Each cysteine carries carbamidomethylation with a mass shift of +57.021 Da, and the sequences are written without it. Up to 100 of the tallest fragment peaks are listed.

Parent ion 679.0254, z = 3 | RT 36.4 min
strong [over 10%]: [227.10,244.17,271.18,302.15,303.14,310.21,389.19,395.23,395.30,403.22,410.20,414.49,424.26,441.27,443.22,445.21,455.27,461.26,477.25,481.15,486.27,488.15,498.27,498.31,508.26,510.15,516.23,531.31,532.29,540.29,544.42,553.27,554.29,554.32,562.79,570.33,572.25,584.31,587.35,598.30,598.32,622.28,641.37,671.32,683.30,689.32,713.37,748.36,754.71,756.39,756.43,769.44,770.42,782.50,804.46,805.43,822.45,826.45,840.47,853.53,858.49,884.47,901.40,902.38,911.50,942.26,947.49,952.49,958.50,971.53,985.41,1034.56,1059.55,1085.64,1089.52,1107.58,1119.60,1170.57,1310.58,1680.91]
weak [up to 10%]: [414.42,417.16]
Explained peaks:
| m/z | ion |
|---|---|
| 244.17 | y2 |
| 424.26 | y4-H2O |
| 498.27 | y12-NH3(2+) |
| 562.79 | b11(2+) |
| 570.33 | y6 |
| 598.30 | b12(2+) |
| 641.37 | y7 |
| 770.42 | y17-H2O(2+) |
| 805.43 | b8 |
| 822.45 | y10-H2O |
| 840.47 | y10 |
| 911.50 | y11 |
| 952.49 | b9 |
Best match: SPVGHVDIFATAAGAAGAPTPK (good)
Precursor error: +0.5 ppm | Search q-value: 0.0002 | Protein: Arylsulfatase family protein (CCNA_01230, A0A0H3C7G1) | Species: Caulobacter vibrioides | Precursor neutral mass: 2034.054 Da | Stretches of unproven order: S1-I8, A10-T11, A13-A15, G17-T20, P21-K22

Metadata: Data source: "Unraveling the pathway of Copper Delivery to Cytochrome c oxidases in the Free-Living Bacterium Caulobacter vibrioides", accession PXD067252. The analysed material came from Caulobacter vibrioides NA1000. Sample details: strain: NA1000; material: whole cells. Peptides were generated by digestion with trypsin. Spectra were acquired on timsTOF Pro.